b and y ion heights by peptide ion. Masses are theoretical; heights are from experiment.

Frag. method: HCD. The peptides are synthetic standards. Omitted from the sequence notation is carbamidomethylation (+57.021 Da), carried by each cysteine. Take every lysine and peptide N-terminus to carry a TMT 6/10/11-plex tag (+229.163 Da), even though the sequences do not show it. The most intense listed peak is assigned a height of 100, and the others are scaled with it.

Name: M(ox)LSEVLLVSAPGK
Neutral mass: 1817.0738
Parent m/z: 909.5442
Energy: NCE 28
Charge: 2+
m/z,INTENSITY,ion
376.276,5,y1+
377.206,13,b1+
490.290,8,b2+
530.350,100,y3+
577.322,5,b3+
601.387,27,y4+
688.419,64,y5+
706.364,11,b4+
787.488,32,y6+
805.433,15,b5+
900.572,31,y7+
918.517,27,b6+
1013.656,21,y8+
1031.601,23,b7+
1112.724,9,y9+
1130.669,22,b8+
1217.701,8,b9+
1241.767,5,y10+
1328.799,6,y11+
1441.883,4,y12+

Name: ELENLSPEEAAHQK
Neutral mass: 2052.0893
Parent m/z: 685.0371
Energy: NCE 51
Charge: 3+
m/z,INTENSITY,ion
321.200,5,y3++
359.213,100,b1+
376.276,42,y1+
472.297,61,b2+
504.334,41,y2+
601.339,93,b3+
641.393,9,y3+
712.430,3,y4+
715.382,87,b4+
783.467,3,y5+
828.466,12,b5+
915.498,7,b6+

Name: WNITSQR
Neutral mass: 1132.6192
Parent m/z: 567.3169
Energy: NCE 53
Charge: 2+
m/z,INTENSITY,ion
175.119,99,y1+
303.178,11,y2+
390.210,11,y3+
416.250,52,b1+
491.257,7,y4+
530.292,100,b2+
604.341,4,y5+
643.377,8,b3+
718.384,3,y6+
744.424,2,b4+

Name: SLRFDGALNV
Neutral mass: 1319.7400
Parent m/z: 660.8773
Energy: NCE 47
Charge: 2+
m/z,INTENSITY,ion
118.086,7,y1+
232.129,13,y2+
317.202,47,b1+
424.745,100,b5++
430.286,35,b2+
453.256,35,b6++
488.774,19,b7++
545.316,8,b8++
586.387,7,b3+
602.338,5,b9++
733.456,4,b4+
848.483,17,b5+
905.504,16,b6+
976.541,11,b7+
1089.625,2,b8+

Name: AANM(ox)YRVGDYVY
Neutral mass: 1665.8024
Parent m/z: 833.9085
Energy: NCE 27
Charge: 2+
m/z,INTENSITY,ion
182.081,1,y1+
281.150,2,y2+
301.207,10,b1+
372.244,6,b2+
476.747,4,b6++
486.287,4,b3+
526.281,3,b7++
554.792,1,b8++
612.306,100,b9++
633.323,4,b4+
693.837,17,b10++
743.372,42,b11++
796.386,3,b5+
871.431,5,y7+
1034.494,6,y8+
1181.530,2,y9+
1295.573,3,y10+
1366.610,5,y11+

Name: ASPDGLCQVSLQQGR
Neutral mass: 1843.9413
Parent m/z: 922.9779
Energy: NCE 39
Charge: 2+
m/z,INTENSITY,ion
175.119,30,y1+
232.140,12,y2+
301.207,100,b1+
360.199,13,y3+
388.239,81,b2+
394.225,2,y7++
485.292,2,b3+
488.258,15,y4+
600.319,76,b4+
601.342,20,y5+
657.341,27,b5+
688.374,26,y6+
729.362,3,y13++
770.425,35,b6+
787.442,12,y7+
915.501,12,y8+
930.455,16,b7+
1058.514,19,b8+
1075.531,15,y9+
1157.582,7,b9+
1188.615,4,y10+
1244.614,5,b10+
1245.637,70,y11+
1357.698,2,b11+
1360.664,5,y12+
1457.717,17,y13+
1485.757,2,b12+
1544.749,9,y14+
1670.837,2,b14+

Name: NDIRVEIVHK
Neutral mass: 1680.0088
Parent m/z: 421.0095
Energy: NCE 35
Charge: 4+
m/z,INTENSITY,ion
257.171,59,y2++
306.705,5,y3++
344.213,8,b1+
363.247,2,y4++
364.716,5,b4++
376.276,68,y1+
408.266,84,y8+++
414.250,4,b5++
427.768,1,y5++
459.240,100,b2+
477.303,3,y6++
478.772,66,b6++
513.335,42,y2+
535.314,32,b7++
572.324,1,b3+
584.848,19,b8++
612.403,7,y3+

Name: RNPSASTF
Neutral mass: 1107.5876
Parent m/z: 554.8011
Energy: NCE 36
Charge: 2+
m/z,INTENSITY,ion
166.086,93,y1+
267.134,80,y2+
342.703,56,b4++
378.222,44,b5++
386.271,31,b1+
421.738,100,b6++
472.262,68,b7++
500.314,36,b2+
609.288,26,y6+
684.399,22,b4+
755.436,51,b5+
842.468,51,b6+
943.516,17,b7+